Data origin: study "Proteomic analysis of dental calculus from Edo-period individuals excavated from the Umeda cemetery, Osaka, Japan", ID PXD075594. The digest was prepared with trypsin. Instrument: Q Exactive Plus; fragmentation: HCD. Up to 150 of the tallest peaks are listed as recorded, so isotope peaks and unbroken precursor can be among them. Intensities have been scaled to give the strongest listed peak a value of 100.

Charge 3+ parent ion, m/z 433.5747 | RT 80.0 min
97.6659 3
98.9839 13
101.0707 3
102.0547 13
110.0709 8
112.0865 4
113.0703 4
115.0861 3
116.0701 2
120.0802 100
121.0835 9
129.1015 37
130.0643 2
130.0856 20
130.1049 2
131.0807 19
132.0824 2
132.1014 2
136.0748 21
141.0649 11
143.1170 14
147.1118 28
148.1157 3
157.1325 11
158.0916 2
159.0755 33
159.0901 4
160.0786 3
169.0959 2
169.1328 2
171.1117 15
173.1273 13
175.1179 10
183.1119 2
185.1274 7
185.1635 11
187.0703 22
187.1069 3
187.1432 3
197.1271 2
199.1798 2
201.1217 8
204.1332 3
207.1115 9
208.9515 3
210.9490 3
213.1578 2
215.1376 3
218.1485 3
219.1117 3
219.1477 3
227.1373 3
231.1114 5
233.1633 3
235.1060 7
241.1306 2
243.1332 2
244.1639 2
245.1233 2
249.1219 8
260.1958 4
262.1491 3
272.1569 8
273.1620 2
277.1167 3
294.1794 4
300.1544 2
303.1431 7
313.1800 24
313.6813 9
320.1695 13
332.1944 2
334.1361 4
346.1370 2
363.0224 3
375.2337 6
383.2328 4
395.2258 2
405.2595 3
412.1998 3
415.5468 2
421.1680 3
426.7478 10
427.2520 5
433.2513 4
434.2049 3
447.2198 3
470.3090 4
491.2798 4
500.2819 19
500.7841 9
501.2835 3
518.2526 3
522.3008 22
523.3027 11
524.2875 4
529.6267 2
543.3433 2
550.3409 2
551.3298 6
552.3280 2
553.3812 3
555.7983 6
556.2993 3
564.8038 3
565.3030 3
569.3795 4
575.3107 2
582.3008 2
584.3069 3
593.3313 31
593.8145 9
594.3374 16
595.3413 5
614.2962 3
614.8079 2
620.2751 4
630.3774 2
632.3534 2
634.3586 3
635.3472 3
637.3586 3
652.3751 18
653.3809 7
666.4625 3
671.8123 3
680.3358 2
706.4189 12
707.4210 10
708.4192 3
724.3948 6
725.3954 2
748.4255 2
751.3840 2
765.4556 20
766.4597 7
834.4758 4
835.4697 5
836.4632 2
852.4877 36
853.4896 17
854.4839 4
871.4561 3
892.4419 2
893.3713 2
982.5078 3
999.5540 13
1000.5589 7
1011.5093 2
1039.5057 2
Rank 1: LGEFSLTRTFK (prob. 0.99)
Mods: none; Theoretical neutral mass: 1297.7030 Da; Bond coverage: 9 of 10; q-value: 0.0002; Observed mass: 1297.702 Da
Annotated peaks: 102.0547: imm E, 112.0865: imm R-NH3, 120.0802: imm F, 121.0835: imm F M+1, 129.1015: y1-H2O, 130.0856: y1-NH3, 130.1049: y1-H2O M+1, 143.1170: a2, 147.1118: y1, 148.1157: y1 M+1, 171.1117: b2, 272.1569: a3, 273.1620: a3 M+1, 294.1794: y2, 300.1544: b3, 334.1361: int GEF, 383.2328: y6 2+, 395.2258: y3, 421.1680: int GEFS, 426.7478: y7 2+, 427.2520: y7 2+ M+1, 447.2198: b4, 491.2798: y8-H2O 2+, 500.2819: y8 2+, 500.7841: y8 2+ M+1, 501.2835: y8 2+ M+2, 551.3298: y4, 552.3280: y4 M+1, 555.7983: y9-H2O 2+, 556.2993: y9-H2O 2+ M+1, 564.8038: y9 2+, 565.3030: y9 2+ M+1, 584.3069: y10-H2O 2+, 634.3586: y5-H2O, 635.3472: y5-NH3, 652.3751: y5, 653.3809: y5 M+1, 748.4255: y6-NH3, 765.4556: y6, 766.4597: y6 M+1, 834.4758: y7-H2O, 835.4697: y7-NH3, 852.4877: y7, 853.4896: y7 M+1, 999.5540: y8, 1000.5589: y8 M+1